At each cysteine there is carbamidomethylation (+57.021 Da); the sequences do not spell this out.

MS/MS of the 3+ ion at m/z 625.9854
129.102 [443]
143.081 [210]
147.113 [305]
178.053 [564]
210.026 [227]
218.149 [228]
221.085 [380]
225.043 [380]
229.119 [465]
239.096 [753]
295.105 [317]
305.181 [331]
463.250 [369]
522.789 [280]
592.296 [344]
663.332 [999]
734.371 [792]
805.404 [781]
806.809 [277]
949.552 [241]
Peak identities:
129.10: y1-H2O
143.08: internal-AA
147.11: y1
218.15: y2
229.12: b2
305.18: y3
463.25: y5
592.30: y6
663.33: y7
734.37: y8
805.40: y9
Peptide call: LDEKRGEATAAAAESASAK (99%)
Chemical formula: C76H130N24O31
Mass error: +0.5 ppm
Bond coverage: 9 of 18
Neutral mass: 1874.934 Da

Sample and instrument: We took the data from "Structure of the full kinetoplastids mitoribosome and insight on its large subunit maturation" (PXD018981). Species listed for the study: Leishmania tarentolae and Trypanosoma cruzi cruzi. Peptides were produced with trypsin as the protease. The measurements were made on Q Exactive.